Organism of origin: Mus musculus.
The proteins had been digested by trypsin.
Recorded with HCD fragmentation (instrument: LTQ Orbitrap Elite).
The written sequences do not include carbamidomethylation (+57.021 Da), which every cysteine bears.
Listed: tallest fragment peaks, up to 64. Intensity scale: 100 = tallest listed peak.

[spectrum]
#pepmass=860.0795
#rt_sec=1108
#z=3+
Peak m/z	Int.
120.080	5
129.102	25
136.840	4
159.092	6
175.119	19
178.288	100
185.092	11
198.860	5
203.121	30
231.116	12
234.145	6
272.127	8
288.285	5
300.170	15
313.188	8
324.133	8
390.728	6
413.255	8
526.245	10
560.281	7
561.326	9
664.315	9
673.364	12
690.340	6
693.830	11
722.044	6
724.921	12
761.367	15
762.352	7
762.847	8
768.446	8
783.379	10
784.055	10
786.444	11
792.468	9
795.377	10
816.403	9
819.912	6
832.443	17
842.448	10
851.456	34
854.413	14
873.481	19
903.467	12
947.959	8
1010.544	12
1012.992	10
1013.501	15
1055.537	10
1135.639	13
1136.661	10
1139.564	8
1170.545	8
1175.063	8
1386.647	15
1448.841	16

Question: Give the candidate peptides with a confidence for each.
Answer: MVADHLQFLHSECHSIIQQER (confidence 99%)

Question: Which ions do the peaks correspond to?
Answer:
| m/z | ion |
|---|---|
| 175.119 | y(1) |
| 560.281 | y(4) |
| 673.364 | y(5) |
| 786.444 | y(6) |
| 873.481 | y(7) |
| 1010.544 | y(8) |
| 1170.545 | y(9) |
| 1386.647 | y(11) |
| 693.830 | y(11) 2+ |
| 762.352 | y(12) 2+ |
| 1012.992 | y(16) 2+ |
| 783.379 | y(19) 3+ |
| 816.403 | y(20) 3+ |
| 231.116 | b(2) |
| 795.377 | b(7) |
| 1055.537 | b(9) |
| 272.127 | y(4)-NH3 2+ |
| 768.446 | y(6)-H2O |
| 947.959 | y(15)-NH3 2+ |
| 203.121 | a(2) |
| 854.413 | precursor-NH3 3+ |
| 324.133 | internal-ADH |
| 120.080 | imm F |
| 762.847 | y(12) 2+ M+1 |
| 1013.501 | y(16) 2+ M+1 |